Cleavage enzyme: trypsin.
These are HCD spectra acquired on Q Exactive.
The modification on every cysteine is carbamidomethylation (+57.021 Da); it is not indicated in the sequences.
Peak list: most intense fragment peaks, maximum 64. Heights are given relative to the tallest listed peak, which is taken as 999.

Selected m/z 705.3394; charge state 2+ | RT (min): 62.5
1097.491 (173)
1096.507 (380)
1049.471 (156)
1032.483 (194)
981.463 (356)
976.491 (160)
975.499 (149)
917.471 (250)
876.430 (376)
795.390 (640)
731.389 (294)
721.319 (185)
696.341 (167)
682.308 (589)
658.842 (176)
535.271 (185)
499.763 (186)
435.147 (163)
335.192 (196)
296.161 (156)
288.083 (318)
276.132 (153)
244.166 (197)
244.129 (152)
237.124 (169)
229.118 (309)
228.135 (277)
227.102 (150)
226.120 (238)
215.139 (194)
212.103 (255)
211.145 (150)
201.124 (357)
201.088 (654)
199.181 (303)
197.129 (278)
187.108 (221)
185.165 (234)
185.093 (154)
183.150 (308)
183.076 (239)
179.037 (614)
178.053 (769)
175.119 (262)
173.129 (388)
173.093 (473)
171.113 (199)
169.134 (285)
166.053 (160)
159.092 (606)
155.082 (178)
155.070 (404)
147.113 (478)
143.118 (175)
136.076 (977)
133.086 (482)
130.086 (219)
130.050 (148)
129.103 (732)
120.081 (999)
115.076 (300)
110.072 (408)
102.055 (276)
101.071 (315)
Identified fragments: y1 at 147.113; y3 at 335.192; y5 at 535.271; y6 at 682.308; y7 at 795.390; y8 at 981.463; y9 at 1096.507; b2 at 201.088; y1-H2O at 129.103; y1-NH3 at 130.086; y7-CH4SO at 731.389; y8-CH4SO at 917.471; b2-H2O at 183.076; b3-H2O at 296.161; a1 at 102.055; a2 at 173.093; W immonium at 159.092
Rank 1: EALDWLM(ox)AESTK (high)
Modifications: oxidation on M7 | Monoisotopic mass: 1408.6544 Da | Bonds covered: 8 of 11 | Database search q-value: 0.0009 | Precursor neutral mass: 1408.664 Da